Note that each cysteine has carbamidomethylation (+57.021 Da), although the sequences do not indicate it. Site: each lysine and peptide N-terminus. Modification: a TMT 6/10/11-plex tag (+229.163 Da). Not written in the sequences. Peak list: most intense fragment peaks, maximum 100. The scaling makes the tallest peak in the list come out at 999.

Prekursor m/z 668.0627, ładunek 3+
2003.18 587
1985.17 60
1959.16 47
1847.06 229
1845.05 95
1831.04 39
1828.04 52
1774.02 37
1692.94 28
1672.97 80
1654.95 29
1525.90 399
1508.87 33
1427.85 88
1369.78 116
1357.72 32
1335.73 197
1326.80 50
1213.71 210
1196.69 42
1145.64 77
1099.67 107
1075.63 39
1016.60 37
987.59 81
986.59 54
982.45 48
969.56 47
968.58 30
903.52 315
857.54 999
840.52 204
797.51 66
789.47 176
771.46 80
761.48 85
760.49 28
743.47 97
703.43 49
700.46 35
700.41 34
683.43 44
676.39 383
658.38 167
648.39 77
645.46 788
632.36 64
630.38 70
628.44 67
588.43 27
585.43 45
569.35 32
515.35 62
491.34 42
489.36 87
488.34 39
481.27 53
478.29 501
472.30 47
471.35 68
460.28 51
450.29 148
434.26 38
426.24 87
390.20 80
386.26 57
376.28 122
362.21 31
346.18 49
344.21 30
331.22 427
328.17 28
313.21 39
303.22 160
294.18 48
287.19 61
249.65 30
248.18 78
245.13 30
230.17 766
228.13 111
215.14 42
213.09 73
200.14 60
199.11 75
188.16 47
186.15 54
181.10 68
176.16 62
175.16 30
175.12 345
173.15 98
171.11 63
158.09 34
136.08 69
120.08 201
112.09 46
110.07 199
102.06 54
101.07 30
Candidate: TFPTINIEPDIKR (firm, 99%)
Calculated mass: 2001.1665 Da
Mass error: -0.1 ppm
Intensity explained: 66%
Protein: Glutathione peroxidase 2 (GPX2, P18283)
Protein positions: 172-184
Measured neutral mass: 2001.166 Da
Stretches of unproven order: I11-K12
Matched peaks:
175.12  y1 +R
645.46  y3 +IK
760.49  y4 +D
857.54  y5 +P
986.59  y6 +E
1099.67  y7 +I
1213.71  y8 +N
1326.80  y9 +I
1427.85  y10 +T
331.22  b1 +T
478.29  b2 +F
676.39  b4 +PT
789.47  b5 +I
903.52  b6 +N
1016.60  b7 +I
1145.64  b8 +E
1357.72  b10 +PD
158.09  y1-NH3
515.35  y2-NH3
628.44  y3-NH3
743.47  y4-NH3
840.52  y5-NH3
968.58  y6-H2O
969.56  y6-NH3
1196.69  y8-NH3
1654.95  y12-NH3
460.28  b2-H2O
658.38  b4-H2O
771.46  b5-H2O
303.22  a1
450.29  a2
648.39  a4
761.48  a5
171.11  int. PT-CO
181.10  int. PT-H2O
199.11  int. PT
200.14  int. IN-CO
213.09  int. PD
215.14  int. TI
228.13  int. IN
245.13  int. FP
328.17  int. FPT-H2O
346.18  int. FPT
426.24  int. PTIN
471.35  int. IK
683.43  int. PDIK
102.06  imm(E)
112.09  imm(R-NH3)
120.08  imm(F)
230.17  intact tag

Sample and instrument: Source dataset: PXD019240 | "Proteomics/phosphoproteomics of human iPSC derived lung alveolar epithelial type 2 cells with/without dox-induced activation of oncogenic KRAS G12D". The specimen is from Homo sapiens. Experimental condition: strain: iPSC line with NKX2-1 GFP and SFTPC tdTomato reporters; material: iPSC-derived alveolar epithelial type 2 cells; genotype: doxycycline-inducible KRAS G12D in AAVS1; extract: whole proteome; tmt mix: doxycycline vs vehicle. The digest was prepared with trypsin. Instrument = Q Exactive HF-X. Note that fragments of known charge are reported as if singly charged.